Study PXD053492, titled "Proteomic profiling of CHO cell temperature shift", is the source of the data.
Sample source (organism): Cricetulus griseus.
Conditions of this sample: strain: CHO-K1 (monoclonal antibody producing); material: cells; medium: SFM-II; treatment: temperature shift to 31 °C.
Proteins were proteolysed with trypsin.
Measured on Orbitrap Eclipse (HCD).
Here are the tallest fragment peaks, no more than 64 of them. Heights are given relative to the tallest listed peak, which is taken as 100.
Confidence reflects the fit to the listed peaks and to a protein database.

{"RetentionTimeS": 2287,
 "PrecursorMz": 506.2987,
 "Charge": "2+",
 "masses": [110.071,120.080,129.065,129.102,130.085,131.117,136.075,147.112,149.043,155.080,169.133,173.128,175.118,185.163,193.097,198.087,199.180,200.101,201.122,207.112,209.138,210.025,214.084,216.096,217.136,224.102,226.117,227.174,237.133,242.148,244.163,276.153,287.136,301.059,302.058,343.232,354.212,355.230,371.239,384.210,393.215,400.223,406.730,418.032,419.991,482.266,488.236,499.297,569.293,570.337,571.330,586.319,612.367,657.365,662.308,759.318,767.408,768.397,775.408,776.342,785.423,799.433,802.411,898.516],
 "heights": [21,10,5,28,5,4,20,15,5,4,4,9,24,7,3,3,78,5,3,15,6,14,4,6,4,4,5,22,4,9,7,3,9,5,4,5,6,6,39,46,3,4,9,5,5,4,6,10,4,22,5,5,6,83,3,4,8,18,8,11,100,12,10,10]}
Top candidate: LLQSAQPVR
Match probability: 0.99
Mods: none; Elemental formula: C44H78N14O13; Calculated mass: 1010.5873 Da; Backbone bonds with an ion: 6 of 8; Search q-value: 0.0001; Order not fixed by the main ion series: P7-V8
Interpreted peaks: 785.423 -> y7; 657.365 -> y6; 199.180 -> a2; 384.210 -> y7-H2O++; 371.239 -> y3; 175.118 -> y1; 570.337 -> y5; 227.174 -> b2; 768.397 -> y7-NH3; 499.297 -> y4; 287.136 -> int(QSA); 242.148 -> int(LQ); 767.408 -> y7-H2O; 355.230 -> b3; 216.096 -> int(QS); 354.212 -> y3-NH3; 200.101 -> int(AQ); 226.117 -> int(QP); 482.266 -> y4-NH3; 393.215 -> y7++; 198.087 -> int(QS-H2O)